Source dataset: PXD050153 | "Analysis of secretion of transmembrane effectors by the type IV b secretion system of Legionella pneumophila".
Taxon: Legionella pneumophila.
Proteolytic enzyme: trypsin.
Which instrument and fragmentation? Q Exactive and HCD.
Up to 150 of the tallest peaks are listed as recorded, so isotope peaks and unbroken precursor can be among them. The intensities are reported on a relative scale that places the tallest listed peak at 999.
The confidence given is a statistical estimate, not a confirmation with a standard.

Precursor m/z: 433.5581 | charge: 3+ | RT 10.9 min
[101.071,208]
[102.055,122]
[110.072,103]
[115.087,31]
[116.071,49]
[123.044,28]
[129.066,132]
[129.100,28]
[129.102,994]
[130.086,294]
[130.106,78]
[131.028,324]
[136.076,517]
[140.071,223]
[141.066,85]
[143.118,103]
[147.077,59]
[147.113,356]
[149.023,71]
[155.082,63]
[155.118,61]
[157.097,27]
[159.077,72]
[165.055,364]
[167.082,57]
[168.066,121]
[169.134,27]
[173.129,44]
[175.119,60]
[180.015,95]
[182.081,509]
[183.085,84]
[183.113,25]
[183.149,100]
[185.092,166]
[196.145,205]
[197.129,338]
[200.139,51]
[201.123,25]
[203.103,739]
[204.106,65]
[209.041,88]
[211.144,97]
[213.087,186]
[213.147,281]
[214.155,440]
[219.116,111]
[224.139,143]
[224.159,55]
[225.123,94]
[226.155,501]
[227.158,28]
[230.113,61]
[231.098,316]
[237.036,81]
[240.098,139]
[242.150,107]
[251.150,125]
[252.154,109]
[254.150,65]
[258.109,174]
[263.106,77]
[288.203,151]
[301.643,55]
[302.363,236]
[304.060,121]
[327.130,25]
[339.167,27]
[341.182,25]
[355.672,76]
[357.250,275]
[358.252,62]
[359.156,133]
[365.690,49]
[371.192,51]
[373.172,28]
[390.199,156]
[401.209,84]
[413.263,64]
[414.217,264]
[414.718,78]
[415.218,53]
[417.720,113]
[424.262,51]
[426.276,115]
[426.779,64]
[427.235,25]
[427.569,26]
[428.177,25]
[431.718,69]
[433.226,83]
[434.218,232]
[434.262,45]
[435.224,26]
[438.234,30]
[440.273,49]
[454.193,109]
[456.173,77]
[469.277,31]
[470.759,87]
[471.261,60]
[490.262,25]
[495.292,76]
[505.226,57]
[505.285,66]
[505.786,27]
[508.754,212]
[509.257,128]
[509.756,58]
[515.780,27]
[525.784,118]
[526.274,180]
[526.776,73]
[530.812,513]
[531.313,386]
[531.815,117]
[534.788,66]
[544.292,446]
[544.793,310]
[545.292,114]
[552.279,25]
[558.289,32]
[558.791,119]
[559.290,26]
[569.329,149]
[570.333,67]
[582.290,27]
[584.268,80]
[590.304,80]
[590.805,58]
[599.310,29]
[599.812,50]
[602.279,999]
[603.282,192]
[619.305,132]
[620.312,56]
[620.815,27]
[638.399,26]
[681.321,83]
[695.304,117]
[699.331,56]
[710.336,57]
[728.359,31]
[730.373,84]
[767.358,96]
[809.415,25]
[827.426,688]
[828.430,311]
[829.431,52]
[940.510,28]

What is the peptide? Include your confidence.
1. TEQLPKPDNEK, 99%

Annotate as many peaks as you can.
147.113: y(1) +K, 390.199: y(3) +NE, 505.226: y(4) +D, 602.279: y(5) +P, 301.643: y(5) 2+, 730.373: y(6) +K, 365.690: y(6) 2+, 827.426: y(7) +P, 414.217: y(7) 2+, 940.510: y(8) +L, 470.759: y(8) 2+, 534.788: y(9) 2+ +Q, 599.310: y(10) 2+ +E, 231.098: b(2) +TE, 359.156: b(3) +Q, 129.102: y(1)-H2O, 130.086: y(1)-NH3, 373.172: y(3)-NH3, 584.268: y(5)-H2O, 809.415: y(7)-H2O, 525.784: y(9)-H2O 2+, 526.274: y(9)-NH3 2+, 590.304: y(10)-H2O 2+, 213.087: b(2)-H2O, 203.103: a(2), 327.130: PDN internal, 341.182: KPD internal, 371.192: EQL internal, 438.234: PKPD internal, 456.173: PDNE internal, 552.279: PKPDN internal, 681.321: PKPDNE internal, 101.071: imm(Q), 102.055: imm(E), 130.106: y(1)-H2O isotope, 204.106: a(2) isotope, 414.718: y(7) 2+ isotope, 415.218: y(7) 2+ 2nd isotope, 471.261: y(8) 2+ isotope, 526.776: y(9)-NH3 2+ isotope, 590.805: y(10)-H2O 2+ isotope, 603.282: y(5) isotope, 828.430: y(7) isotope, 829.431: y(7) 2nd isotope

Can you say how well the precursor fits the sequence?
The mass error is +0.8 ppm, as the calculated m/z is 433.5577.

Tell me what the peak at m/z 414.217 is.
For m/z 414.217, the assignment is y(7) 2+: the last 7 residues (PKPDNEK), charge 2+.

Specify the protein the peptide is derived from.
DNA translocase FtsK (JBJ86_14875, A0A129WBF9), residues 235 to 245; it is shared, with other genes numbering 1.

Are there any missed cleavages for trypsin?
No.